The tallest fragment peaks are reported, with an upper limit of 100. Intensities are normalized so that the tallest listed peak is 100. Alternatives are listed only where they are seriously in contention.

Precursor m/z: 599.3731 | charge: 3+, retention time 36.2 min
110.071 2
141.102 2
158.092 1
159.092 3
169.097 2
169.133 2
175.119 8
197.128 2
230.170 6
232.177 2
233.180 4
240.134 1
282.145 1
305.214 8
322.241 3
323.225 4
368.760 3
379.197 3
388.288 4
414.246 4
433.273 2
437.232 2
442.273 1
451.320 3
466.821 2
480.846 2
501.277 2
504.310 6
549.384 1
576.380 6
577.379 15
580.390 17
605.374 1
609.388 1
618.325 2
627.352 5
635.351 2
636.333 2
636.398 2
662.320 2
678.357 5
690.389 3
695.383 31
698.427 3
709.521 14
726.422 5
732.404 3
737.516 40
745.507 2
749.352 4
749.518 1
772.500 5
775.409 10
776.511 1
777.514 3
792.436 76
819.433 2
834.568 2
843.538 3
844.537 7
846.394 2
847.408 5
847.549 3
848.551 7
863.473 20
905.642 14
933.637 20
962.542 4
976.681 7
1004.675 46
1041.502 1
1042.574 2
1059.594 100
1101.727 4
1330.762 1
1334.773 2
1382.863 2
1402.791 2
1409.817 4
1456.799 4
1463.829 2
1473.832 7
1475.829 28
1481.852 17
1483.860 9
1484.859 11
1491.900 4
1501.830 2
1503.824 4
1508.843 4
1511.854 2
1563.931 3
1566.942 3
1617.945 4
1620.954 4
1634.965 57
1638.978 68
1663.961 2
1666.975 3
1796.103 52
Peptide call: [TMTpro]-K[TMTpro]PVAPPPSPAAR 0.99
Elemental formula: C70[13C]14H140N18[15N]4O20
Share of listed intensity explained: 54%
Bonds covered: 8 of 11
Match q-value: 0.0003
Observed mass: 1795.097 Da
Residues whose order the peaks leave open: P9-A11
Fragment matches: 141.10: int. AP-CO | 158.09: y1-NH3+ | 169.10: int. AP | 169.13: int. PV-CO | 175.12: y1+ | 197.13: int. PV | 240.13: int. PAA | 282.15: int. PPS | 305.21: tag ion | 379.20: int. PPPS | 414.25: y4+ | 501.28: y5+ | 678.36: y7-NH3+ | 695.38: y7+ | 709.52: a1+ | 737.52: b1+ | 775.41: y8-NH3+ | 792.44: y8+ | 834.57: b2+ | 863.47: y9+ | 905.64: a3+ | 933.64: b3+ | 962.54: y10+ | 976.68: a4+ | 1004.68: b4+ | 1042.57: y11-NH3+ | 1059.59: y11+ | 1101.73: b5+ | 1382.86: b8+ | 1796.10: precursor+

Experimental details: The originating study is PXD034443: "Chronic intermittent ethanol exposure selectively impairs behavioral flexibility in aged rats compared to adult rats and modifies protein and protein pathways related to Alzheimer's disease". Source species: Rattus norvegicus. Experimental condition: material: hippocampus; time: aged (70 weeks old at start); tmt mix: ethanol gavage and water gavage rats; fraction: 15. The protein sample was treated with trypsin for digestion. Source instrument: Q Exactive HF.